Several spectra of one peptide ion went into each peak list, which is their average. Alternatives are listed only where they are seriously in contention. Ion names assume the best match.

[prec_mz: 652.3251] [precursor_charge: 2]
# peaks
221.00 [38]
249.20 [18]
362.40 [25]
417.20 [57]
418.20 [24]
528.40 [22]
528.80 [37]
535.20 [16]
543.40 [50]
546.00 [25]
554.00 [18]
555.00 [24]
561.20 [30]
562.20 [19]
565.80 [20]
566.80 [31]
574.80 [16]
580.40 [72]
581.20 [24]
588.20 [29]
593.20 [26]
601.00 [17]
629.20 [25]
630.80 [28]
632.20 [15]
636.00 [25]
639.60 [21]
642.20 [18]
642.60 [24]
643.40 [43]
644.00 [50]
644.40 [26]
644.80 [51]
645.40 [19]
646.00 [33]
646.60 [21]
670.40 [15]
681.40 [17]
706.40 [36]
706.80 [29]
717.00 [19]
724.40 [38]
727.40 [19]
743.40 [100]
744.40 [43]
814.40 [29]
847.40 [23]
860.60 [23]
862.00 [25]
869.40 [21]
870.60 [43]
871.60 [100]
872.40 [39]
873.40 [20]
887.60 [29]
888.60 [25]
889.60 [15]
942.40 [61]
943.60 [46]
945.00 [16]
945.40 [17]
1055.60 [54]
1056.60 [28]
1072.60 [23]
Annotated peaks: 417.20 (y4), 580.40 (y5 +Y), 743.40 (y6 +Y), 814.40 (y7 +A), 871.60 (y8 +G), 942.40 (y9 +A), 1055.60 (y10 +I), 528.40 (y10++), 249.20 (b2 +TF), 362.40 (b3 +I), 561.20 (b6 +AGA), 724.40 (b7 +Y), 887.60 (b8 +Y), 1072.60 (b10 +GQ), 543.40 (b6-H2O), 706.40 (b7-H2O), 869.40 (b8-H2O), 221.00 (a2), 643.40 (parent-H2O++), 744.40 (y6 isotope), 872.40 (y8 isotope), 943.60 (y9 isotope), 1056.60 (y10 isotope)
Best match: TFIAGAYYGQGR - 99%
Modified residues: none | Share of listed intensity explained: 50% | Source protein: TRPM8 channel-associated factor homolog (tcaf, A4IG42) | Position in protein: 254-265 | Protein's organism: Danio rerio | Order not shown by the fragments: T1-F2, G9-Q10, G11-R12

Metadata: Material from Danio rerio was analysed. Acquired with CID fragmentation. The fragment scans are low resolution (about ±0.5 m/z).